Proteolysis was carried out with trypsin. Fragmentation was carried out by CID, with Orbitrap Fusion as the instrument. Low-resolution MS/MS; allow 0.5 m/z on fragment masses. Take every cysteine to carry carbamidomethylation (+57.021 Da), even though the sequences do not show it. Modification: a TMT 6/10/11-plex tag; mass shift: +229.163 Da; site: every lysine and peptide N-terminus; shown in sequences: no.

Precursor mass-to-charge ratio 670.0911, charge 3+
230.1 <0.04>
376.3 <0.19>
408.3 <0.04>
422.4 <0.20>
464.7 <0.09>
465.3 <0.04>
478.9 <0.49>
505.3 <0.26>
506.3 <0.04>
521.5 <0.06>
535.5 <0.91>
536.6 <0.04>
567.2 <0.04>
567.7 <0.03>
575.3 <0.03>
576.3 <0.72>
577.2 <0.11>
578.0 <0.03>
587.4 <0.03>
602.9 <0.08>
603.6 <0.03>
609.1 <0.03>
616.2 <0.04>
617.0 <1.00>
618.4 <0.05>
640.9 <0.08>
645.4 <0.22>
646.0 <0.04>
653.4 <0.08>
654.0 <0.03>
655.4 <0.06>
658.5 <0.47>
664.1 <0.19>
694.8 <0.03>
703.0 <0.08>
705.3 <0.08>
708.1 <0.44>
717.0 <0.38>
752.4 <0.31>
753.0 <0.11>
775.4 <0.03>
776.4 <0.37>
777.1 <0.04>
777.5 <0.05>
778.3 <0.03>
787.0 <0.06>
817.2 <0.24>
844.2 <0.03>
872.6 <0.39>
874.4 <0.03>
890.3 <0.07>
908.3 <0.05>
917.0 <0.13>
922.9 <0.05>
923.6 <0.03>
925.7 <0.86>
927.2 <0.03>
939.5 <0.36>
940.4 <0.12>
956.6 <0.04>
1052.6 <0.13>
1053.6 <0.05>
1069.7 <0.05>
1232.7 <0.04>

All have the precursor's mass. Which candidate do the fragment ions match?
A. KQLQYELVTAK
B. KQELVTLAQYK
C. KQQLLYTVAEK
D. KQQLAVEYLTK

The answer is C.

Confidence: 0.99
Fragment matches:
- 376.3: y_1
- 505.3: y_2
- 576.3: y_3
- 776.4: y_5
- 939.5: y_6
- 1052.6: y_7
- 587.4: b_1
- 422.4: b_3^2
- 956.6: b_4
- 478.9: b_4^2
- 1069.7: b_5
- 535.5: b_5^2
- 1232.7: b_6
- 617.0: b_6^2
- 717.0: b_8^2
- 752.4: b_9^2
- 817.2: b_10^2
- 658.5: b_7-18^2
- 708.1: b_8-18^2
- 664.1: precursor-18^3
- 506.3: y_2 13C
- 577.2: y_3 13C
- 940.4: y_6 13C
- 1053.6: y_7 13C